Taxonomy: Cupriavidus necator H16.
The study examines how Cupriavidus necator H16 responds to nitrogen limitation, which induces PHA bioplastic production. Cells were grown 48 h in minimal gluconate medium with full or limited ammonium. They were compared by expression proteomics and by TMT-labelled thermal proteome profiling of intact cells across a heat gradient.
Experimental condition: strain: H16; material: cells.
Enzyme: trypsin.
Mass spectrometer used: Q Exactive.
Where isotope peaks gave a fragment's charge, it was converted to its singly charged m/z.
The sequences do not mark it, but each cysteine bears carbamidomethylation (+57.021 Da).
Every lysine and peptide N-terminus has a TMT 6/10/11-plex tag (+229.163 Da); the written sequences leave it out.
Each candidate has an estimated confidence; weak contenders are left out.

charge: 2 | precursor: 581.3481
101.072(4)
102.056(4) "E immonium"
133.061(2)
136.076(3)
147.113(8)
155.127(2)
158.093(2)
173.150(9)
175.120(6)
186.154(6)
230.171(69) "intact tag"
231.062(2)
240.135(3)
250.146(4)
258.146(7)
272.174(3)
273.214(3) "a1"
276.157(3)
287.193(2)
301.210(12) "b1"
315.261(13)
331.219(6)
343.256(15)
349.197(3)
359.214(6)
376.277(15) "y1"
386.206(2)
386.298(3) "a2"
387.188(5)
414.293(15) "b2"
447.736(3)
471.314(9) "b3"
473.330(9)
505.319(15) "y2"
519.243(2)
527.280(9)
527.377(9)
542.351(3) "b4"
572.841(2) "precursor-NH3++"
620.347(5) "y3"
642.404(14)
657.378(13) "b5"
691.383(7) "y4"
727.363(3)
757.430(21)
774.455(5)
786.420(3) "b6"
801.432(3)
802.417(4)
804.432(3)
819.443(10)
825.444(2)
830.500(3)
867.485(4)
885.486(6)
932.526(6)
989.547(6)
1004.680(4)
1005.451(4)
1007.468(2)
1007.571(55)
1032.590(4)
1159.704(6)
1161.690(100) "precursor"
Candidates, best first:
- AIGADEK: 99%
Chemical formula: C45[13C]8H90N10[15N]2O16
Precursor error: +0.8 ppm
Intensity explained: 47%
Bonds covered: 6 of 6
Taxon: Cupriavidus necator
Cleavage: one end was not made by the enzyme
Order not shown by the fragments: none